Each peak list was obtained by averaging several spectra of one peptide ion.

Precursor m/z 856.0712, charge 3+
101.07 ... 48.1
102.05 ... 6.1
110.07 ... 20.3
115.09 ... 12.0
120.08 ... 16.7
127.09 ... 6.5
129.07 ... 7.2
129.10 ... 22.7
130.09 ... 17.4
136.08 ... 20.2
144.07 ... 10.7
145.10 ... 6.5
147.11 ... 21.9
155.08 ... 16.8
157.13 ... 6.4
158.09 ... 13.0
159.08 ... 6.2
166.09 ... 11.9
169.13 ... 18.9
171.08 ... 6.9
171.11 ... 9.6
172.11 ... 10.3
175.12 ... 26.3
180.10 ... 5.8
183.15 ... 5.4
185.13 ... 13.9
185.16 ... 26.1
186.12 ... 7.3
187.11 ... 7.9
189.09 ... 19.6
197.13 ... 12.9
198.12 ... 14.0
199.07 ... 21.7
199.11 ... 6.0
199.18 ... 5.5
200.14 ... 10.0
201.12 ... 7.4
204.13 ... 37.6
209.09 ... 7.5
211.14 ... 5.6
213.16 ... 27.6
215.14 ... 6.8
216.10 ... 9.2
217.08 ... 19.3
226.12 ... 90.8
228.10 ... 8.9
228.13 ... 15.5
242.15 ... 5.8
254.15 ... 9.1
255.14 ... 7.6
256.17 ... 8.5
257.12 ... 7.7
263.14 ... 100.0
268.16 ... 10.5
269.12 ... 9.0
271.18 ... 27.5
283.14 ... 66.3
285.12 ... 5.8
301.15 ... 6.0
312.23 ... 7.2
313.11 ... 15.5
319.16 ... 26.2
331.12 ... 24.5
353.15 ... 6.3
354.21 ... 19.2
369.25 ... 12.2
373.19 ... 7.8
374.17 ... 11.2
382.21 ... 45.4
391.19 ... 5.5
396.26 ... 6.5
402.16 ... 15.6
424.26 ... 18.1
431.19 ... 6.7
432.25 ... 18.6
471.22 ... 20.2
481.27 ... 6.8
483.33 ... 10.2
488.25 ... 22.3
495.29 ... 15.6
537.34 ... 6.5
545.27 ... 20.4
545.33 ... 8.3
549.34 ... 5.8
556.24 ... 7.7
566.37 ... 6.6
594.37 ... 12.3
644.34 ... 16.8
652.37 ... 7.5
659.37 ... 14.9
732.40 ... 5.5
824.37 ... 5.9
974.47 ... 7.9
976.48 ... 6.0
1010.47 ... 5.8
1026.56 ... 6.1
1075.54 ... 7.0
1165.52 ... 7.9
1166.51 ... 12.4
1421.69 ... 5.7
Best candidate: DTNATAQGSVAESNATGNPVNLLDGK plus a sodium ion in place of a proton (+21.982 Da), site not determined - fairly confident
Protein's organism: Escherichia coli
Peak annotations:
101.07	imm Q
204.13	y2
319.16	y3
331.12	b3
129.10	y1-18
147.11	y1
199.07	b2-18
189.09	a2
217.08	b2
432.25	y4
130.09	y1-17
402.16	b4
313.11	b3-18
659.37	y6
374.17	a4
545.33	y5
187.11	y2-17
556.24	b6-18
186.12	y2-18
1026.56	y10
301.15	y3-18

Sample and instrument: Sample from Escherichia coli. Fragmentation: HCD.